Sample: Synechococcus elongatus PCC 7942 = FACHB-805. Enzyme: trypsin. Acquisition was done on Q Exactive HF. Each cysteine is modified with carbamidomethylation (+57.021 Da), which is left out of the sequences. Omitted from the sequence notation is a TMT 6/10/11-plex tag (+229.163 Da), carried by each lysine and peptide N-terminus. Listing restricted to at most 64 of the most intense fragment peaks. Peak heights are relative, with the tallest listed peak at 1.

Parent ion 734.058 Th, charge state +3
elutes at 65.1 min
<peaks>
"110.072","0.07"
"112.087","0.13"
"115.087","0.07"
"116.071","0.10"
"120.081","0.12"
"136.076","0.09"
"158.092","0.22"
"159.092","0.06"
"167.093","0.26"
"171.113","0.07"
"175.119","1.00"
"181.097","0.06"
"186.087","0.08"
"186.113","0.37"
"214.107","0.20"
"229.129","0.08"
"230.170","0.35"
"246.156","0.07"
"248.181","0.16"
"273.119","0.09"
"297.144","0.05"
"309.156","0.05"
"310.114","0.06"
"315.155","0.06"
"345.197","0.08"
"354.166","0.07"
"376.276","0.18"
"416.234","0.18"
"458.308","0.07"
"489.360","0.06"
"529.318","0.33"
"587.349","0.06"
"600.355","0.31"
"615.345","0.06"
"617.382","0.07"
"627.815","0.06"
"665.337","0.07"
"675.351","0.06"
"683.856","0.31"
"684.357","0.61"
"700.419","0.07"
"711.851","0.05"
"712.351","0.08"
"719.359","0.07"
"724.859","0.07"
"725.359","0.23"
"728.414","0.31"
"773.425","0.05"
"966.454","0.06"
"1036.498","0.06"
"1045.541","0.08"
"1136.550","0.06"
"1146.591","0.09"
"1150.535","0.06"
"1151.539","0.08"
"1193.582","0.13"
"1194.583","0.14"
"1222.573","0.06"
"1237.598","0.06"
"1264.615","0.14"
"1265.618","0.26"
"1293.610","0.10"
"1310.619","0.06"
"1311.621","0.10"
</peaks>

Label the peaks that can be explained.
- y1, 175.119
- y4, 458.308
- y5, 587.349
- y6, 773.425
- y9, 1045.541
- y10, 1146.591
- b1, 345.197
- b2, 416.234
- b3, 529.318
- b4, 600.355
- b5, 728.414
- y1-17, 158.092
- a5, 700.419
- TGN internal, 273.119
- imm R-17, 112.087
- imm W, 159.092
- whole tag, 230.170

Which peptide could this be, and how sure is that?
DALAQPTQTGNTWEVALR
Match confidence: 0.98

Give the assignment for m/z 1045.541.
For m/z 1045.541, the assignment is y9: the last 9 residues (GNTWEVALR), charge 1+.

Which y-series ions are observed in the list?
y1, y4, y5, y6, y9 and y10.